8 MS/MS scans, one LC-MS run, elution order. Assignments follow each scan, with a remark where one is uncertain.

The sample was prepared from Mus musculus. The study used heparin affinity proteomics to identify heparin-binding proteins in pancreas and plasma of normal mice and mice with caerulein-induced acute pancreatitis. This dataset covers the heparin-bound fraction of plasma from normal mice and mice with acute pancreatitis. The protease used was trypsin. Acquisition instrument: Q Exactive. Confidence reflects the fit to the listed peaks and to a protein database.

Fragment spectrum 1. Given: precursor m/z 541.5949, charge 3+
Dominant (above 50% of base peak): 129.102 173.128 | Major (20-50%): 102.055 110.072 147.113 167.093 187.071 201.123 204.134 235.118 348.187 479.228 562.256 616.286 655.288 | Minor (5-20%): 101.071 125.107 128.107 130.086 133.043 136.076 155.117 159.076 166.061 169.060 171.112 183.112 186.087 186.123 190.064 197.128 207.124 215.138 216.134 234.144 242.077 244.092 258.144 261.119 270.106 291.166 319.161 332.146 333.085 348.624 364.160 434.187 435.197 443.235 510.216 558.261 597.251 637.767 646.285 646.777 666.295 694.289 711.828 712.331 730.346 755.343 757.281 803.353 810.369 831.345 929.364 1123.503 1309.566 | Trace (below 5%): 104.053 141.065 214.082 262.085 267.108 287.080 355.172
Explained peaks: 147.113 (y1 +K), 234.144 (y2 +S), 291.166 (y3 +G), 348.187 (y4 +G), 479.228 (y5 +M), 616.286 (y6 +H), 810.369 (y7 +H[Carbamidomethyl]), 1123.503 (y10 +GQQ), 562.256 (y10(2+)), 1309.566 (y12 +GE), 655.288 (y12(2+)), 711.828 (y13(2+) +I), 755.343 (y14(2+) +S), 201.123 (b2 +LS), 129.102 (y1-H2O), 130.086 (y1-NH3), 216.134 (y2-H2O), 646.285 (y12-H2O(2+)), 646.777 (y12-NH3(2+)), 183.112 (b2-H2O), 173.128 (a2), 159.076 (internal GE-CO), 169.060 (internal GE-H2O), 171.112 (internal IG), 186.087 (internal GQ), 187.071 (internal GE), 244.092 (internal GEG), 258.144 (internal SIG), 332.146 (internal H[Carbamidomethyl]H), 101.071 (imm(Q)), 102.055 (imm(E)), 104.053 (imm(M)), 110.072 (imm(H)), 712.331 (y13(2+) isotope)
Top candidate: LSIGEGQQH[Carbamidomethyl]HMGGSK, probability 90%
Formula: C66H107N23O23S | Bond coverage: 11 of 14 | Precursor neutral mass: 1621.763 Da

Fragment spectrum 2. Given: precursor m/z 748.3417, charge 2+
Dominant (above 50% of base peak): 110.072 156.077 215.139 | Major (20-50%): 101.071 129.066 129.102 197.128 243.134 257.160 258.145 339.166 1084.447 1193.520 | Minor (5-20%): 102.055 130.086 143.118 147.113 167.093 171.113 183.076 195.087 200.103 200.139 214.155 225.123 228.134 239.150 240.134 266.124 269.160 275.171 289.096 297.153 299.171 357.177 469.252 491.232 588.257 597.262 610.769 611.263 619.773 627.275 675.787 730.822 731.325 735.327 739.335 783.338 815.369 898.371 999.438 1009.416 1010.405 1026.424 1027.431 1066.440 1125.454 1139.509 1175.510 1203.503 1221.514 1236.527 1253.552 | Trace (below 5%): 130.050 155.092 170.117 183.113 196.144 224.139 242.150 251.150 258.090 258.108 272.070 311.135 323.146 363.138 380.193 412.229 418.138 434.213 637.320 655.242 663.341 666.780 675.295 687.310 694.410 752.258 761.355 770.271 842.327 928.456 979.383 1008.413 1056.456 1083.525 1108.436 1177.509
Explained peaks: 147.113 (y1 +K), 275.171 (y2 +Q), 412.229 (y3 +H), 469.252 (y4 +G), 761.355 (y6 +YE), 898.371 (y7 +D[Cation:Na]), 1026.424 (y8 +Q), 1139.509 (y9 +L), 1253.552 (y10 +N), 627.275 (y10(2+)), 243.134 (b2 +EI), 357.177 (b3 +N), 735.327 (b6 +LQD[Cation:Na]), 1027.431 (b8 +YE), 1084.447 (b9 +G), 1221.514 (b10 +H), 611.263 (b10(2+)), 675.295 (b11(2+) +Q), 129.102 (y1-H2O), 130.086 (y1-NH3), 257.160 (y2-H2O), 258.145 (y2-NH3), 1008.413 (y8-H2O), 1236.527 (y10-NH3), 225.123 (b2-H2O), 339.166 (b3-H2O), 1009.416 (b8-H2O), 1010.405 (b8-NH3), 1066.440 (b9-H2O), 1203.503 (b10-H2O), 666.780 (b11-NH3(2+)), 102.055 (a1), 215.139 (a2), 999.438 (a8), 1056.456 (a9), 1193.520 (a10), 739.335 (precursor-H2O(2+)), 167.093 (internal GH-CO), 195.087 (internal GH), 200.139 (internal IN-CO), 214.155 (internal LQ-CO), 228.134 (internal IN), 242.150 (internal LQ), 266.124 (internal HQ), 323.146 (internal GHQ), 101.071 (imm(Q)), 110.072 (imm(H))
Top candidate: EINLQDYEGHQK with a sodium ion in place of a proton (+21.982 Da); the site is not settled, probability 90%
Precursor neutral mass: 1494.669 Da

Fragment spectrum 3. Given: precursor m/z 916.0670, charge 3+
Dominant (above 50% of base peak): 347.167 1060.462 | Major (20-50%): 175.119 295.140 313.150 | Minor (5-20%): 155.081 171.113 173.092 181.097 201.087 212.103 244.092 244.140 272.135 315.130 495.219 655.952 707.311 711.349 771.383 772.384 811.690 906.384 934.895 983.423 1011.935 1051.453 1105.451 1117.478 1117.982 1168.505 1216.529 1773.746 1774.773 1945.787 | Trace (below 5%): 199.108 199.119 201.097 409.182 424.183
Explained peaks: 175.119 (y1 +R), 347.167 (y3 +GN[Deamidated]), 1105.451 (y12), 906.384 (y18(2+)), 934.895 (y19(2+) +G), 983.423 (y20(2+) +P), 1011.935 (y21(2+) +G), 1060.462 (y22(2+) +P), 1117.478 (y23(2+) +N), 1216.529 (y25(2+) +PT), 201.087 (b2 +AE), 315.130 (b3 +N), 272.135 (y2-H2O), 1051.453 (y22-H2O(2+)), 495.219 (b5-H2O), 173.092 (a2), 155.081 (internal PG), 171.113 (internal PT-CO), 181.097 (internal PT-H2O), 199.108 (internal PT), 212.103 (internal NP), 244.092 (internal EN), 295.140 (internal NPT-H2O), 313.150 (internal NPT), 1117.982 (y23(2+) isotope)
Top candidate: AENPTNPGPGGSGYWRPGNSGSGSDGN[Deamidated]R, probability 90%
Formula: C112H164N38O44 | Bond coverage: 11 of 27 | Precursor neutral mass: 2745.179 Da

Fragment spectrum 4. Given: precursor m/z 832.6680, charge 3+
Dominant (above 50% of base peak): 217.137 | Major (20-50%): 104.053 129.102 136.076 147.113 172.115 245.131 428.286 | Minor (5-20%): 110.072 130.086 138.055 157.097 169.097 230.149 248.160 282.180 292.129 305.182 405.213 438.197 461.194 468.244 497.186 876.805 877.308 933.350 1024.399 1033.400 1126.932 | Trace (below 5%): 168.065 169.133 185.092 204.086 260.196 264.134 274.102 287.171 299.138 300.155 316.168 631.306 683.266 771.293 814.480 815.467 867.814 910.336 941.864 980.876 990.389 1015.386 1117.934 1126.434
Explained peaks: 147.113 (y1 +K), 248.160 (y2 +T), 305.182 (y3 +G), 468.244 (y4 +Y), 631.306 (y5 +Y), 1033.400 (y18(2+)), 1126.434 (y20(2+) +AD), 245.131 (b2 +ML), 316.168 (b3 +A), 876.805 (b16(2+)), 933.350 (b17(2+) +L), 129.102 (y1-H2O), 130.086 (y1-NH3), 230.149 (y2-H2O), 287.171 (y3-H2O), 980.876 (y17-H2O(2+)), 1024.399 (y18-H2O(2+)), 217.137 (a2), 157.097 (internal SP-CO), 185.092 (internal SP), 274.102 (internal ADS), 300.155 (internal LAD), 405.213 (internal GALY), 104.053 (imm(M)), 110.072 (imm(H)), 136.076 (imm(Y)), 877.308 (b16(2+) isotope), 1126.932 (y20(2+) isotope)
Top candidate: MLADSPPQDHSC[Carbamidomethyl]C[Carbamidomethyl]SGALYYGTK plus a calcium ion in place of two protons (+37.947 Da), site not determined, probability 40%
Precursor neutral mass: 2494.982 Da

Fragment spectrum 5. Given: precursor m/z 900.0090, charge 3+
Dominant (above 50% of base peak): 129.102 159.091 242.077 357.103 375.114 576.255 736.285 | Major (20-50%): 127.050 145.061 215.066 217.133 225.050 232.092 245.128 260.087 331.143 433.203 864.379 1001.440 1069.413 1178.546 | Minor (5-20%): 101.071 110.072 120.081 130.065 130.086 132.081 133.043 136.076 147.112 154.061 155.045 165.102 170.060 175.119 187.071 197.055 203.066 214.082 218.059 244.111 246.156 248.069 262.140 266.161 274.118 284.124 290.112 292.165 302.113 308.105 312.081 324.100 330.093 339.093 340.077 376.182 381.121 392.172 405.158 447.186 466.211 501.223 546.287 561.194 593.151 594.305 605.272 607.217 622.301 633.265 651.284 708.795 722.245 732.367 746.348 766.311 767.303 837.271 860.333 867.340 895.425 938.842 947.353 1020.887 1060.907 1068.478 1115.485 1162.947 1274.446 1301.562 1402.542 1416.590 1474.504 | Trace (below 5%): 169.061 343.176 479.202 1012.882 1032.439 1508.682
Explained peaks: 175.119 (y1 +R), 392.172 (y3 +GC[Carbamidomethyl]), 479.202 (y4 +S), 576.255 (y5 +P), 736.285 (y6 +C[Carbamidomethyl]), 864.379 (y7 +K), 1001.440 (y8 +H), 501.223 (y8(2+)), 1115.485 (y9 +N), 1301.562 (y10 +W), 651.284 (y10(2+)), 1416.590 (y11 +D), 708.795 (y11(2+)), 766.311 (y12(2+) +D), 867.340 (y14(2+) +SD), 947.353 (y15(2+) +C[Carbamidomethyl]), 1020.887 (y16(2+) +F), 1069.413 (y17(2+) +P), 260.087 (b2 +[Carbamidomethyl]-DS), 375.114 (b3 +D), 561.194 (b4 +W), 938.842 (y15-NH3(2+)), 1060.907 (y17-NH3(2+)), 242.077 (b2-H2O), 357.103 (b3-H2O), 145.061 (a1), 232.092 (a2), 203.066 (internal SD), 217.133 (internal PF-CO), 218.059 (internal GC[Carbamidomethyl]), 245.128 (internal PF), 248.069 (internal C[Carbamidomethyl]S), 266.161 (internal HK), 274.118 (internal DW-CO), 302.113 (internal DW), 308.105 (internal FC[Carbamidomethyl]), 405.158 (internal PFC[Carbamidomethyl]), 607.217 (internal PFC[Carbamidomethyl]SD), 722.245 (internal PFC[Carbamidomethyl]SDD), 110.072 (imm(H)), 120.081 (imm(F)), 133.043 (imm(C(cam))), 159.091 (imm(W))
Top candidate: [Carbamidomethyl]-DSDWPFC[Carbamidomethyl]SDDDWNHKC[Carbamidomethyl]PSGC[Carbamidomethyl]R, probability 70%
Precursor neutral mass: 2697.005 Da

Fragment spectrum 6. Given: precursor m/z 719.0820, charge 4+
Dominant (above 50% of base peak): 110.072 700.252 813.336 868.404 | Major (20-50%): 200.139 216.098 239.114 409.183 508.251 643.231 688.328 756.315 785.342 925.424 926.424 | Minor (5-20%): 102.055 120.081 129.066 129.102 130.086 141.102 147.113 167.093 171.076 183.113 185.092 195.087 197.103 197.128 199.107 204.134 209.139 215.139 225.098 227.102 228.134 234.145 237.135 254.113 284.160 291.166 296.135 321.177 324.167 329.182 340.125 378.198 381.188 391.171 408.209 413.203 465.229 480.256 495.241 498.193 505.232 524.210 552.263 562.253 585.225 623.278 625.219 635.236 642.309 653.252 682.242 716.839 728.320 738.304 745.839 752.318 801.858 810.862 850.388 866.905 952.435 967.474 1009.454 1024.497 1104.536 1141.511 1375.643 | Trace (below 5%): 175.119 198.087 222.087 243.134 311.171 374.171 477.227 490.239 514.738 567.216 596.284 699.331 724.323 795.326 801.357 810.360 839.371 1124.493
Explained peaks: 147.113 (y1 +K), 234.145 (y2 +S), 321.177 (y3 +S), 408.209 (y4 +S), 495.241 (y5 +S), 642.309 (y6 +F), 868.404 (y8 +PE), 967.474 (y9 +V), 1104.536 (y10 +H), 596.284 (y11(2+) +S), 1375.643 (y13 +PS), 688.328 (y13(2+)), 745.839 (y14(2+) +D), 810.360 (y15(2+) +E), 866.905 (y16(2+) +I), 296.135 (b2 +[Carbamidomethyl]-TH), 498.193 (b4 +SD), 585.225 (b5 +S), 700.252 (b6 +D), 813.336 (b7 +I), 926.424 (b8 +L), 1141.511 (b10 +TN), 129.102 (y1-H2O), 130.086 (y1-NH3), 477.227 (y5-H2O), 850.388 (y8-H2O), 801.357 (y15-H2O(2+)), 567.216 (b5-H2O), 682.242 (b6-H2O), 795.326 (b7-H2O), 1009.454 (b9-H2O), 505.232 (b9-H2O(2+)), 1124.493 (b10-NH3), 562.253 (b10-H2O(2+)), 785.342 (a7), 185.092 (internal PS), 197.103 (internal HS-CO), 197.128 (internal VP), 198.087 (internal TN-H2O), 199.107 (internal PE-CO), 200.139 (internal NI-CO), 209.139 (internal HV-CO), 215.139 (internal LT), 216.098 (internal TN), 225.098 (internal HS), 227.102 (internal PE), 228.134 (internal NI), 237.135 (internal HV), 243.134 (internal IE), 311.171 (internal LTN-H2O), 324.167 (internal SHV), 329.182 (internal LTN), 340.125 (internal HSD), 374.171 (internal PEF), 409.183 (internal PSSH), 508.251 (internal PSSHV), 102.055 (imm(E)), 110.072 (imm(H)), 120.081 (imm(F)), 801.858 (y15-H2O(2+) isotope), 810.862 (y15(2+) isotope)
Top candidate: [Carbamidomethyl]-THSDSDILTNIEDPSSHVPEFSSSSK, probability 35%; or TH[Carbamidomethyl]SDSDILTNIEDPSSHVPEFSSSSK, probability 25%; or THSD[Carbamidomethyl]SDILTNIEDPSSHVPEFSSSSK, probability 10%
The peaks do not settle the modification site.
Precursor neutral mass: 2872.299 Da

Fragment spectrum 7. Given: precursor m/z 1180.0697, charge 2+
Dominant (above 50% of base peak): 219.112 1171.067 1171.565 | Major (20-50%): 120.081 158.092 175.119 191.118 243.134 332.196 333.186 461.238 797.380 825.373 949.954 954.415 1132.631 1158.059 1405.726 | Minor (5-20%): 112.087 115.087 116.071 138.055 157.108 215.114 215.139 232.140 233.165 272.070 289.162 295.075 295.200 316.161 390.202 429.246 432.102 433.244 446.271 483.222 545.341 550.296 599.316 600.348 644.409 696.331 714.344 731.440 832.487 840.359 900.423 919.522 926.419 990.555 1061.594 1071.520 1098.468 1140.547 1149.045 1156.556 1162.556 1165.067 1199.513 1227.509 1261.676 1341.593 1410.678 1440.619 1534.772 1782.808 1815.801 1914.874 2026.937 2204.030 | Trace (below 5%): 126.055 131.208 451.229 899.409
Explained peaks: -
Top candidate: unassigned
Precursor neutral mass: 2358.125 Da

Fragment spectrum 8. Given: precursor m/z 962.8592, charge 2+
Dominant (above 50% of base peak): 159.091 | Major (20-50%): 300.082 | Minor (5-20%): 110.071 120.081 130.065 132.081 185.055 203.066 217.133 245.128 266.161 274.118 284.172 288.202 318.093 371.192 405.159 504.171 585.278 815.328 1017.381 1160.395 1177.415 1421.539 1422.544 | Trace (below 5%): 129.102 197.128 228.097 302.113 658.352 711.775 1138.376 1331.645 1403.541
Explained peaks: 284.172 (y2 +HK), 585.278 (y4 +WN[Deamidated]), 815.328 (y6 +DD), 1017.381 (y8 +SD), 1177.415 (y9 +C[Carbamidomethyl]), 1421.539 (y11 +PF), 203.066 (b2 +DS), 318.093 (b3 +D), 504.171 (b4 +W), 129.102 (y1-H2O), 266.161 (y2-H2O), 1160.395 (y9-NH3), 1403.541 (y11-H2O), 185.055 (b2-H2O), 300.082 (b3-H2O), 217.133 (internal PF-CO), 245.128 (internal PF), 274.118 (internal DW-CO), 302.113 (internal DW), 405.159 (internal PFC[Carbamidomethyl]), 110.071 (imm(H)), 120.081 (imm(F)), 159.091 (imm(W)), 1422.544 (y11 isotope)
Top candidate: DSDWPFC[Carbamidomethyl]SDDDWN[Deamidated]HK, probability 98%
Formula: C83H105N21O31S | Bond coverage: 8 of 14 | Precursor neutral mass: 1923.704 Da